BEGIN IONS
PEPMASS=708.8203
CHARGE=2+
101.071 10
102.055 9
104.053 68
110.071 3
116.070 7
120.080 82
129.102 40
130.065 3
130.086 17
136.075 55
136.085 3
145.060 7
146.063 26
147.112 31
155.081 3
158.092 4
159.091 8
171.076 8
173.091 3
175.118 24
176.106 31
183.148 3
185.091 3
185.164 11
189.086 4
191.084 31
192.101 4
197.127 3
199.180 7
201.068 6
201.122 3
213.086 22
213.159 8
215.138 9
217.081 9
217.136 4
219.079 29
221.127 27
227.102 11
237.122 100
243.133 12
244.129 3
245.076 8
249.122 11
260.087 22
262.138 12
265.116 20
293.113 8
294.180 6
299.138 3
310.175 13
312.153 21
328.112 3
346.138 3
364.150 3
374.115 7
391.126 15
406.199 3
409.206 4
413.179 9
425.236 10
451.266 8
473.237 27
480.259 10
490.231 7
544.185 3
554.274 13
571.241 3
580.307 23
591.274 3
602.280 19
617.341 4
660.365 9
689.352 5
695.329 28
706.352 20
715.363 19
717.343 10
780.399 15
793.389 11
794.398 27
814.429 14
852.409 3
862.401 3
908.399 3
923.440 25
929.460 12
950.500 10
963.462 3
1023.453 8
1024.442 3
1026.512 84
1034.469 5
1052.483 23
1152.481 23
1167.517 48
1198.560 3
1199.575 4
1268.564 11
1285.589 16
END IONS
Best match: MSGDPDVLEYYK, probability 99%
Modifications: none
Calculated monoisotopic mass: 1415.6279 Da
Mass error: -1.3 ppm
Share of listed intensity explained: 40%
Source protein: GRB2-associated-binding protein 2 (GAB2, Q9UQC2)
Position in protein: 39-50
Organism: Homo sapiens
Order not shown by the fragments: G3-D4
Explained peaks: 102.055 is immonium E | 104.053 is immonium M | 129.102 is y1-H2O | 130.086 is y1-NH3 | 136.075 is immonium Y | 147.112 is y1 | 191.084 is a2 | 201.068 is b2-H2O | 219.079 is b2 | 260.087 is internal-SGD | 310.175 is y2 | 312.153 is internal-PDV | 328.112 is internal-DPD | 391.126 is b4 | 406.199 is internal-LEY | 425.236 is internal-PDVL | 473.237 is y3 | 591.274 is y10-NH3++ | 602.280 is y4 | 715.363 is y5 | 717.343 is internal-PDVLEY | 814.429 is y6 | 929.460 is y7 | 1026.512 is y8 | 1198.560 is y10 | 1268.564 is y11-NH3 | 1285.589 is y11

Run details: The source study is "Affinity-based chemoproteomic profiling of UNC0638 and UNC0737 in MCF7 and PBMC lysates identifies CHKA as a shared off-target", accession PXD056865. The sample comes from Homo sapiens. Sample conditions: strain: peripheral blood mononuclear cells; material: whole cell lysate; extract: affinity pull-down on immobilised UNC0965 (biotinylated UNC0638). The proteins had been digested by trypsin. MS used: Q Exactive. Note that fragments of known charge are reported as if singly charged.